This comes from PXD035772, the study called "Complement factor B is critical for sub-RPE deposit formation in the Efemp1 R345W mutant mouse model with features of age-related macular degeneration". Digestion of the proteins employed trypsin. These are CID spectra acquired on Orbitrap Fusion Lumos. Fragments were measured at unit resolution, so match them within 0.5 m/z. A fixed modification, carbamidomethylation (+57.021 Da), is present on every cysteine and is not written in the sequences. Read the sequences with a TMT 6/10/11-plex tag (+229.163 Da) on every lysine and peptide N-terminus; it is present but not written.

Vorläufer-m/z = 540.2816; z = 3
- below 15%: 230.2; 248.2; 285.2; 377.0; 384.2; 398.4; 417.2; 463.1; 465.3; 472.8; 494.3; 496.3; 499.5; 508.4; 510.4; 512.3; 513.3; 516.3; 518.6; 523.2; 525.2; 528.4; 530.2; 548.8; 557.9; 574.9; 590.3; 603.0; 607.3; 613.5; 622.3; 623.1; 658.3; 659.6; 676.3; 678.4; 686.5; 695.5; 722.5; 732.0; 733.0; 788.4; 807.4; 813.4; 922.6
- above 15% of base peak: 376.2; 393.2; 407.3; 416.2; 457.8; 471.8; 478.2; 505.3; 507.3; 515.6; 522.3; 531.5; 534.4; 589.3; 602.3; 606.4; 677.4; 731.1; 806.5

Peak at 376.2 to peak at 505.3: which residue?
The separation is 129.1, consistent with glutamate (E) at residue mass 129.0.

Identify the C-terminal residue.
K, lysine.

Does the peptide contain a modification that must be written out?
No, none to report.

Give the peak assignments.
376.2 = y1 +K, 505.3 = y2 +E, 606.4 = y3 +T, 677.4 = y4 +A, 806.5 = y5 +E, 589.3 = b3 +ETE, 676.3 = b4 +S, 813.4 = b5 +H, 407.3 = b5 2+, 471.8 = b6 2+ +E, 507.3 = b7 2+ +A, 557.9 = b8 2+ +T, 658.3 = b4-H2O, 398.4 = b5-H2O 2+, 548.8 = b8-H2O 2+, 534.4 = precursor-H2O 3+, 590.3 = b3 isotope, 607.3 = y3 isotope, 678.4 = y4 isotope, 807.4 = y5 isotope

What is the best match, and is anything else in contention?
- ETESHEATEK 0.99

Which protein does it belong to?
Splicing regulator SDE2 (Sde2, Q8K1J5), residues 329 to 338.

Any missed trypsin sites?
No, none.